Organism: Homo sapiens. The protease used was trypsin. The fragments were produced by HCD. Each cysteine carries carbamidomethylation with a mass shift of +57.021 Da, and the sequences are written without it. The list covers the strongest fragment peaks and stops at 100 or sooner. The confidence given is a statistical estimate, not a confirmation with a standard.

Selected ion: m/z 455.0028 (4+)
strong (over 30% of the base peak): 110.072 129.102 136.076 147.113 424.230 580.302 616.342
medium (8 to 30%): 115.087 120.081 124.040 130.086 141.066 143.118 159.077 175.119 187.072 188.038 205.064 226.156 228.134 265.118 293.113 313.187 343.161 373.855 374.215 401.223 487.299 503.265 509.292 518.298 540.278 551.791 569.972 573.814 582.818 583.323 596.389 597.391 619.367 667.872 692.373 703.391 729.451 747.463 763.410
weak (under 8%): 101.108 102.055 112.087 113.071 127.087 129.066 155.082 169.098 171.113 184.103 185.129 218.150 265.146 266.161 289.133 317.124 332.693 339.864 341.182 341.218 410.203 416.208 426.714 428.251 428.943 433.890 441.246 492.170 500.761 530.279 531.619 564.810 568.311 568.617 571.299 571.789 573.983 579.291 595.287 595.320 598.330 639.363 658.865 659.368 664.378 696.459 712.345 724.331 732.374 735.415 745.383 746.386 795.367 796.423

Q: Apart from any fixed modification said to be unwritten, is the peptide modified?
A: The answer is no.

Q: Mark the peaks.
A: 101.108 -> immonium K | 102.055 -> immonium E | 110.072 -> immonium H | 112.087 -> immonium R-17 | 129.102 -> y1-18 | 130.086 -> y1-17 | 147.113 -> y1 | 226.156 -> b2 | 266.161 -> y2-18 | 313.187 -> a3 | 341.182 -> b3 | 518.298 -> y8^2 | 540.278 -> b6 | 573.814 -> y9-18^2 | 573.983 -> y15^3 | 582.818 -> y9^2 | 583.323 -> y9^2 iso1 | 639.363 -> y10^2 | 658.865 -> y11-18^2 | 667.872 -> y11^2 | 703.391 -> y12^2 | 747.463 -> y6 | 796.423 -> y14^2

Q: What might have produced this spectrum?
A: PKDAAGLECKPRPLHK (99%)